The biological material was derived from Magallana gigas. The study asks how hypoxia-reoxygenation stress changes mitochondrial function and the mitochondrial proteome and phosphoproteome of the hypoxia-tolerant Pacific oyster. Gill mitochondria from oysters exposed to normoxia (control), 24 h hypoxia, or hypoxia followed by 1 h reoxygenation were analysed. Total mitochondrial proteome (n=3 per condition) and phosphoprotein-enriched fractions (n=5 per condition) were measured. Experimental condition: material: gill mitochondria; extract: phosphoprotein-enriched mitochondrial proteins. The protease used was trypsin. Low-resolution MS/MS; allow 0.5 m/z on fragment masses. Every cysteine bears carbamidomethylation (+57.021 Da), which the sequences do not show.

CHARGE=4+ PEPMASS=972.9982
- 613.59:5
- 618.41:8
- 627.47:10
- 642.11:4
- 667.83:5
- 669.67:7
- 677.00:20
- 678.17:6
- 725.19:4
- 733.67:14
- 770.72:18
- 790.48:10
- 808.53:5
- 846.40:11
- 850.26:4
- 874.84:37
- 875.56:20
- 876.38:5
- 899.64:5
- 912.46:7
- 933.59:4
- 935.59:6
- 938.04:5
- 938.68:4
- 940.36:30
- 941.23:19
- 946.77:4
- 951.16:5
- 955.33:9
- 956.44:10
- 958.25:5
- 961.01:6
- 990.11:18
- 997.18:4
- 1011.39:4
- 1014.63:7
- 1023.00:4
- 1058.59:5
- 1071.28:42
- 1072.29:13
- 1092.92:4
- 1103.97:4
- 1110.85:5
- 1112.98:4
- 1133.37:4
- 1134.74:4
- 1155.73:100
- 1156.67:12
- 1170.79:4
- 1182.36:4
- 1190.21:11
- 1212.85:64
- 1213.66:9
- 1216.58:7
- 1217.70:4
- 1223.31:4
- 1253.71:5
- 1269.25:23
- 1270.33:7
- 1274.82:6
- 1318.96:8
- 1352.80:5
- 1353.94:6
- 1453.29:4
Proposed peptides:
- ELPDEDKIELAVINPAYVMGPVIN(+0.98)GSMSTSSEVVKR | tentative, 40%
Precursor neutral mass: 3887.964 Da
Annotation: 990.11 y19^2+, 1155.73 y22^2+, 770.72 y22^3+, 1212.85 y23^2+, 1269.25 y24^2+, 940.36 b8, 1253.71 b11, 1352.80 b12, 677.00 b12^2+, 733.67 b13^2+, 790.48 b14^2+, 956.44 b17^2+, 1071.28 b19^2+, 627.47 b11^2+ or y18^3+, 846.40 y16^2+ or y24^3+, 874.84 b16^2+ or y17^2+, 941.23 b8 isotope